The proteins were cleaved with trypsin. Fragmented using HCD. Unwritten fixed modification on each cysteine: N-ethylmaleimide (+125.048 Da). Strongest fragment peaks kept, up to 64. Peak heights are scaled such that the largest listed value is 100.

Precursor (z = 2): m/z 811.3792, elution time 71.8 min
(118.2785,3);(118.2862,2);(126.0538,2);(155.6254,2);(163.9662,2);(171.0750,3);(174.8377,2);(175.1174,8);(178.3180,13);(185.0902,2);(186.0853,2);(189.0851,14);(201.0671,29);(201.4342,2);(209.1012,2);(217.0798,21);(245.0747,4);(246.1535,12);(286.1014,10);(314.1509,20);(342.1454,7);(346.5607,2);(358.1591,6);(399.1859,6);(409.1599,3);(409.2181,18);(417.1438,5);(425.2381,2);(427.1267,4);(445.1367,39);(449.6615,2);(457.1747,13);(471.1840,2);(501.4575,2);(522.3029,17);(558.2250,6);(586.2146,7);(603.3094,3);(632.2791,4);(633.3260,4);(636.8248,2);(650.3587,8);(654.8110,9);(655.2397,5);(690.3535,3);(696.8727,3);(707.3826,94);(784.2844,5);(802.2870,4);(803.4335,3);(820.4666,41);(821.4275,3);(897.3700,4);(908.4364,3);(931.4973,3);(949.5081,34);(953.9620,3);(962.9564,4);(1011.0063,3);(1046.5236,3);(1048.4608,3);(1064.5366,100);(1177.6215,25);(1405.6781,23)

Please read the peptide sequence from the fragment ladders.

Since the precursor at m/z 811.3792 has charge 2+, its neutral mass is 1620.744 Da.

y ions: C-terminus first, starting mass water plus a proton (19.018):
y1 175.1174: +156.0996 = R
y2 246.1535: +71.0361 = A
y3 409.2181: +163.0646 = Y
y4 522.3029: +113.0848 = L/I
y5 650.3587: +128.0558 = Q
y6 707.3826: +57.0239 = G
y7 820.4666: +113.0840 = L/I
y8 949.5081: +129.0415 = E
y9 1064.5366: +115.0285 = D
y10 1177.6215: +113.0849 = L/I
y11 1405.6781: +228.0566 = C(+125.05)
The gap from the last y ion to the whole peptide (MH+) is 216.07, which corresponds to a gap that fits D + T, or E + S (order open)

Take a proton (1.007) as the start and read the b series from the N-terminus:
b2 217.0798: +216.0725 = a gap that fits D + T, or E + S (order open)
b3 445.1367: +228.0569 = C(+125.05)
b4 558.2250: +113.0883 = L/I
b6 802.2870: +244.0620 = a gap that fits D + E (order open)

These steps get as far as [216.0725]CLDELGQLYAR, leaving the gaps open. Read L as L or I.

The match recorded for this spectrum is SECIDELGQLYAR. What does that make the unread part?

216.0725 = SE (calculated 216.075)
Total: 1620.745 Da calculated, 1620.744 Da from the precursor.

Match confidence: confident
Annotated peaks: 175.1174 [y1], 186.0853 [int. GQ], 189.0851 [a2], 217.0798 [b2], 245.0747 [int. DE], 246.1535 [y2], 314.1509 [int. CI-CO], 342.1454 [int. CI], 358.1591 [int. IDE], 409.2181 [y3], 417.1438 [a3], 427.1267 [b3-H2O], 445.1367 [b3], 457.1747 [int. CID], 522.3029 [y4], 558.2250 [b4], 586.2146 [int. ECID], 633.3260 [y5-NH3], 650.3587 [y5], 655.2397 [b5-H2O], 690.3535 [y6-NH3], 707.3826 [y6], 784.2844 [b6-H2O], 802.2870 [b6], 803.4335 [y7-NH3], 820.4666 [y7], 897.3700 [b7-H2O], 931.4973 [y8-H2O], 949.5081 [y8], 1046.5236 [y9-H2O], 1064.5366 [y9], 1177.6215 [y10], 1405.6781 [y11]